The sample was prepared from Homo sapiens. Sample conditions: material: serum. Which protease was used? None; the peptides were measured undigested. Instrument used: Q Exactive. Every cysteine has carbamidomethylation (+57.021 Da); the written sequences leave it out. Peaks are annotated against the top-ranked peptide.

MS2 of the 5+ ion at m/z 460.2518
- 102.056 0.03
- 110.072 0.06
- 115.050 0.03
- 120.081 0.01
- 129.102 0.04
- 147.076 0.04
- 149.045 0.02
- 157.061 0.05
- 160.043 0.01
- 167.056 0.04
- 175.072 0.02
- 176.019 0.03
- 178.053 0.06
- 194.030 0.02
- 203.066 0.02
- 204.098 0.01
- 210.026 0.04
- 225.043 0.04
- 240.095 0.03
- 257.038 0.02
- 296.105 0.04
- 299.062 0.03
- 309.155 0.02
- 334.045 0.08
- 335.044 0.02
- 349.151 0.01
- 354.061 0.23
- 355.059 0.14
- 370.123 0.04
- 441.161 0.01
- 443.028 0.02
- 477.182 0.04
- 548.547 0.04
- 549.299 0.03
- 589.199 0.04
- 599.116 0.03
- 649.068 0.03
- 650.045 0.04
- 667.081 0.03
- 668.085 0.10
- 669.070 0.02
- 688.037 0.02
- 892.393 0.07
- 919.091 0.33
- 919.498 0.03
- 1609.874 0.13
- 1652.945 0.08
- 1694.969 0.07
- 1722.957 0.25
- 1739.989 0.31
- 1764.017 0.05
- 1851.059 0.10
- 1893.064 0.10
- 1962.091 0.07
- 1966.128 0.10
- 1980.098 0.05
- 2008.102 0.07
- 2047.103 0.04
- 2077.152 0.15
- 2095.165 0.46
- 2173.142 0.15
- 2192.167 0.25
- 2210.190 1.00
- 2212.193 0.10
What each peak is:
147.08 → y2 +GA
204.10 → y3 +G
1966.13 → y18
2095.17 → y19 +E
2210.19 → y20 +D
203.07 → b2 +SD
1609.87 → b14
1722.96 → b15 +L
1851.06 → b16 +K
1980.10 → b17 +E
2192.17 → y20-H2O
1962.09 → b17-H2O
175.07 → a2
1694.97 → a15
115.05 → internal GG
102.06 → imm E
Interpretation: SDELRQRLAARLEALKENGGA 90%
Chemical formula: C95H165N33O33
Calculated monoisotopic mass: 2296.2248 Da
Mass error: -0.9 ppm
Backbone bonds with an ion: 9 of 20
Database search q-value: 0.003
From protein: Apolipoprotein A-I (APOA1, P02647)
Taxon: Homo sapiens
Precursor neutral mass: 2296.223 Da